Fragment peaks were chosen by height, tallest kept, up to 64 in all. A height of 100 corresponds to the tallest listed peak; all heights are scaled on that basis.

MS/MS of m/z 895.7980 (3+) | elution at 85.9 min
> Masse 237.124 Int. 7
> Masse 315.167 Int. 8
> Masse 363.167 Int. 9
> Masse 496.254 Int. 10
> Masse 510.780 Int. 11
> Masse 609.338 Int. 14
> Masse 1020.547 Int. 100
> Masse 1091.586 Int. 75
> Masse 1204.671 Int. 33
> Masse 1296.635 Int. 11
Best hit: FSQVTPTSFTAQWIAPSVQLTGYR
Conf.: good
Other possibilities: nothing close
Theoretical neutral mass: 2684.3599 Da
Matched intensity: 94%
Precursor neutral mass: 2684.372 Da
Matched peaks:
  315.167 int SQV
  363.167 b3
  496.254 y4
  510.780 y9^2+
  609.338 y5
  1020.547 y9
  1091.586 y10
  1204.671 y11

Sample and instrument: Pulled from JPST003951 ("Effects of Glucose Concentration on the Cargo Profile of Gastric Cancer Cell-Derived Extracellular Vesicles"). Source organism: Mus musculus. The sample: strain: GAN-KP gastric cancer cells; material: extracellular vesicles from conditioned medium. Proteins were digested with trypsin. Instrument for these spectra: Q Exactive.